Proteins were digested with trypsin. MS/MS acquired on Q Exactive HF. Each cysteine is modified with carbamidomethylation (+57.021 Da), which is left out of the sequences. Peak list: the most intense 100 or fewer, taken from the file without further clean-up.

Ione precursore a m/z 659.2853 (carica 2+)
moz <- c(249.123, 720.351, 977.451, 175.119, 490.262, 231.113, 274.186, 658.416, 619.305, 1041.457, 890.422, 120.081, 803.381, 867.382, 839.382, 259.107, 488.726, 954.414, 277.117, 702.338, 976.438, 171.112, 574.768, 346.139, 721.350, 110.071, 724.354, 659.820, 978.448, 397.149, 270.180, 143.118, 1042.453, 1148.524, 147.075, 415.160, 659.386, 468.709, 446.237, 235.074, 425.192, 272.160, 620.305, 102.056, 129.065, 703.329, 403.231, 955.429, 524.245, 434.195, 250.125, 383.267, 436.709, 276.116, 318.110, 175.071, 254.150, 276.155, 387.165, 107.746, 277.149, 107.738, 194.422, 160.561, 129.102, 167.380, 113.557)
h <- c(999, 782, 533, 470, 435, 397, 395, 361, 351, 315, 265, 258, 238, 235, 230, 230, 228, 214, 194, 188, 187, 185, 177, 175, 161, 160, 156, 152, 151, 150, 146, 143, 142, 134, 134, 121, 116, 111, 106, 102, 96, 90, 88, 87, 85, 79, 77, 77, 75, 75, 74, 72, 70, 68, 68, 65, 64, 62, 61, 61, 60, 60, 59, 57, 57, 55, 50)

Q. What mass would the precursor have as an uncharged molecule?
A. Take the m/z, subtract 1.00728, multiply what remains by 2, and you get 1316.556 Da.

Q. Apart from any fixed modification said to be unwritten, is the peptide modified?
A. Yes (oxidation on M5).

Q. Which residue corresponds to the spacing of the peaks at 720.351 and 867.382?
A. Gap 147.031: methionine (M) with oxidation, residue mass 147.035.

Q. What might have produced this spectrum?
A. EFSSM(ox)TESEVR
Probability correct: 99%

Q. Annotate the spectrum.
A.
102.056	a1
120.081	imm. F
147.075	internal SS-CO
175.071	internal SS
175.119	y1
235.074	internal SM(ox)
249.123	a2
250.125	a2 iso1
259.107	b2-H2O
274.186	y2
277.117	b2
346.139	b3-H2O
403.231	y3
425.192	y7-H2O(2+)
434.195	y7(2+)
468.709	y8-H2O(2+)
490.262	y4
619.305	y5
620.305	y5 iso1
702.338	y6-H2O
703.329	y6-NH3
720.351	y6
721.350	y6 iso1
867.382	y7
890.422	y8-CH4SO
954.414	y8
977.451	y9-CH4SO
978.448	y9-CH4SO iso1
1041.457	y9
1042.453	y9 iso1

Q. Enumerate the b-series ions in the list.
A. b2.